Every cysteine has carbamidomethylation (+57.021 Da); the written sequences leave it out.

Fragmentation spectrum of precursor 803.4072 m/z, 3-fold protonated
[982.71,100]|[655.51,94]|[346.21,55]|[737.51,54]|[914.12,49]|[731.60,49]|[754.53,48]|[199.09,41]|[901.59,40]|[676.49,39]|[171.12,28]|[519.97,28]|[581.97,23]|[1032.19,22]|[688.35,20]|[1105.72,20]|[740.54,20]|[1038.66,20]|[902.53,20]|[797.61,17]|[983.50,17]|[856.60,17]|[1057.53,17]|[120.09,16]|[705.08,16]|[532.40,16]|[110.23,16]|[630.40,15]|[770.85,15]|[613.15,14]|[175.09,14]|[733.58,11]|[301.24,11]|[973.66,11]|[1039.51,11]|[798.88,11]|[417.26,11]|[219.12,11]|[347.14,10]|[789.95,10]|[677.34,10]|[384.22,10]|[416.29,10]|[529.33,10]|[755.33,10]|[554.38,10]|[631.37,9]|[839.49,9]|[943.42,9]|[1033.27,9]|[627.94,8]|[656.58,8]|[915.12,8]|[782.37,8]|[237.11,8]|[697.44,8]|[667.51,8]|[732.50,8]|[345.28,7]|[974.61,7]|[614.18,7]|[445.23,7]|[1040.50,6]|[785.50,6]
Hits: {"VVFVHDDM(ox)NPAEHVATTLAAVR": "70%", "VVFVHDDMNP(ox)AEHVATTLAAVR": "25%"}
Fragment matches (best match):
- y1, 175.09
- y3, 345.28
- y4, 416.29
- y5, 529.33
- y6, 630.40
- y7, 731.60
- y9, 901.59
- y10, 1038.66
- y10++, 519.97
- y15++, 798.88
- y16++, 856.60
- y17++, 914.12
- y18++, 982.71
- y18+++, 655.51
- y19++, 1032.19
- y20++, 1105.72
- y20+++, 737.51
- b2, 199.09
- b3, 346.21
- b4, 445.23
- b6, 697.44
- b13++, 754.53
- b15++, 839.49
- y8-NH3, 785.50
- y18-H2O++, 973.66
- a2, 171.12
- a4, 417.26
- parent-H2O+++, 797.61
- immonium H, 110.23
- immonium F, 120.09
- y7 M+1, 732.50
- y9 M+1, 902.53
- y10 M+1, 1039.51

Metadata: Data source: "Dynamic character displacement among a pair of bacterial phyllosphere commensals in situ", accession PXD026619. The study's record names Rhizobium sp. Leaf68 and Sphingomonas sp. Leaf257. Proteins were digested with trypsin. MS2 spectra: HCD, acquired on Orbitrap Fusion. MS2 resolution: low (0.5 m/z tolerance).